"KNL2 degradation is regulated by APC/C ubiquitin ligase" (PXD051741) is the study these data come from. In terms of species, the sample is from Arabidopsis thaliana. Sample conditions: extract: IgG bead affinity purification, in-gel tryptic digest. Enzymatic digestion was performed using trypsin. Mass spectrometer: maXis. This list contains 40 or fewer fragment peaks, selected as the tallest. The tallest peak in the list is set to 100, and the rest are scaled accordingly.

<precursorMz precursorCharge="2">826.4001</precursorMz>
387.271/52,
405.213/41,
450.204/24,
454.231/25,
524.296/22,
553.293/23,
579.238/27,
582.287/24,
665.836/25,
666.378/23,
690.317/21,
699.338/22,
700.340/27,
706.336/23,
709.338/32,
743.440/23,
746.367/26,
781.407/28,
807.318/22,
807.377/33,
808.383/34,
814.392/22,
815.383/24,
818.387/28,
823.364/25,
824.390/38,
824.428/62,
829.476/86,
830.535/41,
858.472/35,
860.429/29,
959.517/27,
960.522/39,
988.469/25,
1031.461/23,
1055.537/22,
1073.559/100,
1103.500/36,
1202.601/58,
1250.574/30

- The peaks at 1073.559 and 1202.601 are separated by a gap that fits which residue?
  With a residue mass of 129.043, glutamate (E) matches the gap of 129.042.

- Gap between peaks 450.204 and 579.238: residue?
  Observed 129.034, residue mass 129.043, matched to glutamate (E).

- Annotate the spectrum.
  387.271 y3; 450.204 b4; 579.238 b5; 665.836 y11 2+; 700.340 y12-H2O 2+; 709.338 y12 2+; 743.440 y6; 858.472 y7; 959.517 y8; 1055.537 y9-H2O; 1073.559 y9; 1202.601 y10

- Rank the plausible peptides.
  FSSQENTDDQILVR
Confidence: high, 99%
Could also be: none close

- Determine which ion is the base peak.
  m/z 1073.559 represents y9, namely the last 9 residues (NTDDQILVR), charge 1+.

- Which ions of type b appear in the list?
  b4 and b5.

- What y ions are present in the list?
  y3, y6, y7, y8, y9, y10, y11 and y12.

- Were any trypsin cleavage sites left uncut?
  Zero.